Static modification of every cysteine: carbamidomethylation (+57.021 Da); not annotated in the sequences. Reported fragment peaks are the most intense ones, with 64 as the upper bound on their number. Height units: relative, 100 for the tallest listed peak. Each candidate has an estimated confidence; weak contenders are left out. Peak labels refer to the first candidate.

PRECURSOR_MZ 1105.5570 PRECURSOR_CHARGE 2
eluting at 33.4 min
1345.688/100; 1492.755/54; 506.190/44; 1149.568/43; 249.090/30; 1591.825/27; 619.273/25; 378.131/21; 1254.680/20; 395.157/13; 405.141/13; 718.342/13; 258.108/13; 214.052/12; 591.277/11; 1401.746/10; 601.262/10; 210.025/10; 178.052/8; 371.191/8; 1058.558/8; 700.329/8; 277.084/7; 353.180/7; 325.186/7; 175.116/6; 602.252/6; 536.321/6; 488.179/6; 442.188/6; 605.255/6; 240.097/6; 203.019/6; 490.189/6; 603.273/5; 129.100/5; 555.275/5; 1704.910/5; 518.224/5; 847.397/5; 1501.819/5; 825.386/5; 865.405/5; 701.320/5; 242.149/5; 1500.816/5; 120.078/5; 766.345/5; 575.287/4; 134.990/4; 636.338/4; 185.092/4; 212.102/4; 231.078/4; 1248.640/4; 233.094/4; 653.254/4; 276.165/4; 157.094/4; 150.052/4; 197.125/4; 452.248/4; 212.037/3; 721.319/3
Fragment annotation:
Imm-F: 120.078
y1+: 175.116
b2-CH4SO+: 185.092
internal-PN: 212.102
b2-H2O+: 231.078
internal-EQ-H2O: 240.097
internal-QI: 242.149
b2+: 249.090
internal-EQ: 258.108
y2+: 276.165
internal-M[Oxidation]E: 277.084
internal-PNI: 325.186
internal-EQI-H2O: 353.180
internal-EQI: 371.191
b3+: 378.131
internal-M[Oxidation]EQ: 405.141
b4-CH4SO+: 442.188
b4-H2O+: 488.179
b4+: 506.190
internal-M[Oxidation]EQI: 518.224
y4+: 536.321
b5-CH4SO+: 555.275
y9++: 575.287
a5+: 591.277
b5-H2O+: 601.262
b5-NH3+: 602.252
b5+: 619.273
b6-H2O+: 700.329
b6-NH3+: 701.320
b6+: 718.342
y6+: 825.386
b7-H2O+: 847.397
b7+: 865.405
y9+: 1149.568
y10+: 1248.640
y11+: 1345.688
y12+: 1492.755
y13+: 1591.825
y14+: 1704.910
Plausible peptides: {"TM[Oxidation]EQIVFPVPNICEFLTR": "very strong"}
Mods: oxidation on M2 | Error: +3.8 ppm | Intensity explained: 77% | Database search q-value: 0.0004 | From protein: Inositol 1,4,5-trisphosphate-gated calcium channel ITPR2 (Itpr2, Q9Z329) | Position in protein: 2157-2174 | Protein's organism: Mus musculus | Residues the ladder does not order: T1-M2, P10-I12, C13-E14, F15-L16

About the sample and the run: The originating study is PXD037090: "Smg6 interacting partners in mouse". Sample source (organism): Mus musculus. Conditions of this sample: material: testis lysate; treatment: immunoprecipitation with anti-SMG7. Protein cleavage by trypsin. MS/MS on LTQ Orbitrap Elite, fragmentation by HCD.